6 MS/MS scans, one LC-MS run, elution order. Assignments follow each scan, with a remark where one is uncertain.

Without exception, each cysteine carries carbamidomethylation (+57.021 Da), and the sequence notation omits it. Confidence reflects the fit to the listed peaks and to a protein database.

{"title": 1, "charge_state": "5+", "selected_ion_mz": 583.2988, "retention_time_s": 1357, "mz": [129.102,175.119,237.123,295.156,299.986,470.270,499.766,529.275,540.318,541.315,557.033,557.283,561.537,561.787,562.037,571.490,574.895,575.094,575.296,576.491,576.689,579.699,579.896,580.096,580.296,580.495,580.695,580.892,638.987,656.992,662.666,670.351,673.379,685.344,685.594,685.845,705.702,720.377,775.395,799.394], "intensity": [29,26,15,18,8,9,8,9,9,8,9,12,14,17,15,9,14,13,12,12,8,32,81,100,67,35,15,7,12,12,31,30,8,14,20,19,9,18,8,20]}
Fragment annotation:
y(1) 175.119
y(4)²⁺ 295.156
b(4) 470.270
b(9)²⁺ 499.766
b(5) 541.315
parent-H2O⁵⁺ 579.699
parent-NH3⁵⁺ 579.896
parent-NH3⁵⁺ 13C 580.096
parent-NH3⁵⁺ 13C2 580.296
parent-NH3⁵⁺ 13C3 580.495
y(15)³⁺ 638.987
y(16)³⁺ 662.666
b(6) 670.351
b(20)³⁺ 775.395
b(7) 799.394
Interpretation: ARIEAEEKAAAQERERREAEERER
Estimated probability: 0.90
PTMs: none
Chemical formula: C116H198N44O44
Intensity explained: 60%

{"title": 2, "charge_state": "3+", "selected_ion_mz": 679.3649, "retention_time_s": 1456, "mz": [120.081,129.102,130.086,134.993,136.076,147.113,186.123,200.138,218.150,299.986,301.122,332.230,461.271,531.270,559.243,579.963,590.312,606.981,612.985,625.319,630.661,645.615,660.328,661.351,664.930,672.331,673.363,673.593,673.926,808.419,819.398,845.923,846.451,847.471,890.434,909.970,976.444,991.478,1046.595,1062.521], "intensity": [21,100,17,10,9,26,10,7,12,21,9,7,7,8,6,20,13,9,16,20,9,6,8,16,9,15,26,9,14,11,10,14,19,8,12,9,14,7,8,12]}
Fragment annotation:
imm. F 120.081
y(1)-H2O 129.102
y(1)-NH3 130.086
y(1) 147.113
y(2)-H2O 200.138
y(2) 218.150
b(5) 559.243
b(12)²⁺ 660.328
b(6) 672.331
parent-H2O³⁺ 673.363
b(7) 819.398
b(15)²⁺ 845.923
b(8) 890.434
b(16)²⁺ 909.970
b(9) 991.478
b(10) 1062.521
Interpretation: ASRDEIFATAKENEKKAK
Estimated probability: 0.99
PTMs: none
Chemical formula: C87H146N26O30
Intensity explained: 52%

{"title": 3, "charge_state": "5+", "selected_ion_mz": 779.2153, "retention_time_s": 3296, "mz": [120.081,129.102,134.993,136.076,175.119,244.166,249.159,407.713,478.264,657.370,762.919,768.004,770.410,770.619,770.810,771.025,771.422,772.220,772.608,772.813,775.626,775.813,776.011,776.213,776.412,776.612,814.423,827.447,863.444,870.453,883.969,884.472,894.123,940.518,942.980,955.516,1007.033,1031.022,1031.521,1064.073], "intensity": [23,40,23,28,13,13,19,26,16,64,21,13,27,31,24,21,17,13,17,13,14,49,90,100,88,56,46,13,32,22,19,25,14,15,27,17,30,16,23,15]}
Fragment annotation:
imm. F 120.081
imm. Y 136.076
y(1) 175.119
y(6)²⁺ 407.713
b(12)²⁺ 657.370
b(14)²⁺ 762.919
parent-H2O⁵⁺ 775.626
parent-NH3⁵⁺ 775.813
parent-NH3⁵⁺ 13C 776.011
parent-NH3⁵⁺ 13C2 776.213
parent-NH3⁵⁺ 13C3 776.412
y(6) 814.423
b(16)²⁺ 883.969
b(16)²⁺ 13C 884.472
b(17)²⁺ 940.518
y(16)²⁺ 942.980
y(17)²⁺ 1007.033
Interpretation: AREEGIRLFAVAPNQNLKEQGLRDIASTPHELYR
Estimated probability: 0.60
Other candidates: other (prob. 0.40)

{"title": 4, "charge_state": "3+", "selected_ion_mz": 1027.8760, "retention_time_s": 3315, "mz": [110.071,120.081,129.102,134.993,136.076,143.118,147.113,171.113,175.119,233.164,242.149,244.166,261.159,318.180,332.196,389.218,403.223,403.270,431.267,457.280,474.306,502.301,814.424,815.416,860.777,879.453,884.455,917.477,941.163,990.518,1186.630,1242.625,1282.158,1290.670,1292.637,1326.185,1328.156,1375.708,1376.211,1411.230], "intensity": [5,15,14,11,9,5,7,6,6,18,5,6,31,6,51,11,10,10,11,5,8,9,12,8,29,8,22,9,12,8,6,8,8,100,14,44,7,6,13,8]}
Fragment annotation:
imm. H 110.071
imm. F 120.081
imm. Y 136.076
internal AV-CO 143.118
internal AV 171.113
y(1) 175.119
a(2) 233.164
internal AVA 242.149
b(2) 261.159
internal FAV 318.180
b(3) 332.196
internal FAVA 389.218
a(4) 403.270
b(4) 431.267
a(5) 474.306
b(5) 502.301
y(6) 814.424
y(24)³⁺ 917.477
y(25)³⁺ 941.163
y(10) 1186.630
y(22)-NH3²⁺ 1282.158
y(22)²⁺ 1290.670
y(23)²⁺ 1326.185
y(24)²⁺ 1375.708
y(24)²⁺ 13C 1376.211
y(25)²⁺ 1411.230
Interpretation: LFAVAPN(deam)QNLKEQGLRDIASTPHELYR
Estimated probability: 0.25
Other candidates: LFAVAPNQN(deam)LKEQGLRDIASTPHELYR (prob. 0.25); LFAVAPNQ(deam)NLKEQGLRDIASTPHELYR (prob. 0.20); LFAVAPNQNLKEQ(deam)GLRDIASTPHELYR (prob. 0.20)

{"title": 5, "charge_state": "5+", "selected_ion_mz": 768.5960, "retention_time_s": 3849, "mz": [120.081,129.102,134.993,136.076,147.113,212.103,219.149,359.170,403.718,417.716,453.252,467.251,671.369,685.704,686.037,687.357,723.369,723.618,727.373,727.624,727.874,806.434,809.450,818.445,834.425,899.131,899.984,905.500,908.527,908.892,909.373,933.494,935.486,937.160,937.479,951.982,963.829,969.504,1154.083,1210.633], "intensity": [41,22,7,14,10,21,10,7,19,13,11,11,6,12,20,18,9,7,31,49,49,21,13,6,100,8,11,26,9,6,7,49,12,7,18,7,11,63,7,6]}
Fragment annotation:
imm. F 120.081
y(1)-H2O 129.102
imm. Y 136.076
y(1) 147.113
internal PN 212.103
internal PNF 359.170
b(8)²⁺ 417.716
b(9)²⁺ 467.251
b(7) 687.357
a(8) 806.434
y(6) 818.445
b(8) 834.425
y(22)³⁺ 899.131
a(9) 905.500
b(9) 933.494
y(16)²⁺ 951.982
y(24)³⁺ 969.504
y(19)²⁺ 1154.083
y(20)²⁺ 1210.633
Interpretation: YVRPGGGFVPNFQLFEKGDVNGEKEQKFYTFLK
Estimated probability: 0.90
PTMs: none
Chemical formula: C181H264N44O49
Intensity explained: 58%

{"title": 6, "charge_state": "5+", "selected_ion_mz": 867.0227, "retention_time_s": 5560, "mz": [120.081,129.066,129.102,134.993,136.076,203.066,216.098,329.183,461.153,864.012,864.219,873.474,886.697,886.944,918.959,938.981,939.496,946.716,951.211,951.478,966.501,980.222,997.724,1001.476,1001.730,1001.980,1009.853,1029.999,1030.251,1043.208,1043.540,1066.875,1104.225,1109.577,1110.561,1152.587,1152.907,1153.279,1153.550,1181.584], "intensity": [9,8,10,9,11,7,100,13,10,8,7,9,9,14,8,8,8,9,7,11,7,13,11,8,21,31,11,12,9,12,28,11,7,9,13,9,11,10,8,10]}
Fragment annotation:
y(1)-H2O 129.102
internal SD 203.066
b(2) 216.098
b(3) 329.183
internal SDEE 461.153
y(16)²⁺ 873.474
y(17)²⁺ 938.981
y(26)³⁺ 966.501
y(28)³⁺ 1043.208
y(19)-H2O²⁺ 1043.540
y(29)³⁺ 1066.875
y(30)³⁺ 1109.577
y(31)³⁺ 1152.587
y(32)³⁺ 1181.584
Interpretation: TNISDEESEQATEMLVHNAQNLMQSVKETVREAEAASIK
Estimated probability: 0.90
PTMs: none
Chemical formula: C178H296N52O69S2
Intensity explained: 46%

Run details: organism=Homo sapiens. Sample details: run type: fraction series; material: ureter tissue; clinical group: healthy; extract: whole tissue protein extract, OFFGel isoelectric focusing prefractionation, tryptic digest; method: Q Exactive, 120 min reversed-phase gradient, DDA; fraction: OFFGel fraction 5. The digest was prepared with trypsin. Which fragmentation method? HCD.